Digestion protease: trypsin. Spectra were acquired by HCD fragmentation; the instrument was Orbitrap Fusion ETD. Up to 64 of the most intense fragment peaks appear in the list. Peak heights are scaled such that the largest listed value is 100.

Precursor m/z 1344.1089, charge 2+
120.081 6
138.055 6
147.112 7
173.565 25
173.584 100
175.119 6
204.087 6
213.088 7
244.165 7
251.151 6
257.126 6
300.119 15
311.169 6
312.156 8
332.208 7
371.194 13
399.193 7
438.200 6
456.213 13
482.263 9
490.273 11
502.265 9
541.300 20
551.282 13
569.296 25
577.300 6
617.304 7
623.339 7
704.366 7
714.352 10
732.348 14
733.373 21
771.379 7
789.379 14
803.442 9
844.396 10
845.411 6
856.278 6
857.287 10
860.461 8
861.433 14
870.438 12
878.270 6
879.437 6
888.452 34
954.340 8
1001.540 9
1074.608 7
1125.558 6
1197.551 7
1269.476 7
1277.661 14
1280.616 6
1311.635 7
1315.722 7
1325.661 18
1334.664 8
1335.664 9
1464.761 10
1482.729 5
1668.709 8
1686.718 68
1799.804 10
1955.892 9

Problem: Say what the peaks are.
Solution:
y15	1686.718
b9	888.452
b6	569.296
y7	733.373
a6	541.300
b3	300.119
y8	861.433
b8	789.379
b7	732.348
b6-H2O	551.282
a4	371.194
b5	456.213
b9-H2O	870.438
b7-H2O	714.352
y16	1799.804
y8-NH3	844.396
y18	1955.892
b10	1001.540
internal-PDVGL	482.263
a9	860.461
internal-PDV	312.156
y15-H2O	1668.709
y12	1311.635
internal-PD	213.088
a7	704.366
b8-H2O	771.379
y1	147.112
b4	399.193
b5-H2O	438.200
y10	1125.558

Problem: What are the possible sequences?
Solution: SPDVGLYGVIPEC[+45.9877]GETYQSDLAEAK [very high]

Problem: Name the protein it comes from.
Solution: Ras GTPase-activating-like protein IQGAP1 (Iqgap1, Q9JKF1), residues 648 to 672.

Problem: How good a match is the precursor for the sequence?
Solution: m/z calculated: 1344.1144. Resulting error: -4.1 ppm.

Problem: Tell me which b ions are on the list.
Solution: b3, b4, b5, b6, b7, b8, b9 and b10.